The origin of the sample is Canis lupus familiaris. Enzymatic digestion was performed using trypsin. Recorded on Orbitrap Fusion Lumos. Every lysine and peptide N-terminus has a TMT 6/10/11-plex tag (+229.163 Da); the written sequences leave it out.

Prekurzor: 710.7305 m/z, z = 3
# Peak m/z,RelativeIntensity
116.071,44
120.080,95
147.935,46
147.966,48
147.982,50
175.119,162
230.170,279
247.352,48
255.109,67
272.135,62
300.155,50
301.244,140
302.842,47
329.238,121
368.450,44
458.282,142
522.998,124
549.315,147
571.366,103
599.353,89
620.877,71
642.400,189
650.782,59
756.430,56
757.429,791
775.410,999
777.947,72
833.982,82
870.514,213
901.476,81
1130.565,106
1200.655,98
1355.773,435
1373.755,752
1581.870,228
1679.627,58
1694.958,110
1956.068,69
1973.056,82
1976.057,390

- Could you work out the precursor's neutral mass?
  The m/z less the proton mass (1.00728), all multiplied by 3, is 2129.170 Da.

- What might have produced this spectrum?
  VELADLLTRDPELFNR
How sure: secure
Could also be: none

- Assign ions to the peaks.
  immonium F at 120.08, y1+ at 175.12, whole tag at 230.17, y2-NH3+ at 272.14, LAD internal at 300.16, a1+ at 301.24, b1+ at 329.24, b2+ at 458.28, y4+ at 549.32, b3+ at 571.37, b9++ at 620.88, b4+ at 642.40, b5+ at 757.43, y6+ at 775.41, b6+ at 870.51, y15++ at 901.48, y9-NH3+ at 1130.57, b10+ at 1355.77, y11+ at 1373.76, b12+ at 1581.87, b13+ at 1694.96, b15+ at 1956.07

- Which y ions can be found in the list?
  y1, y4, y6, y11 and y15.

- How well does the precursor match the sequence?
  Since the calculated m/z is 710.7301, the error works out to +0.6 ppm.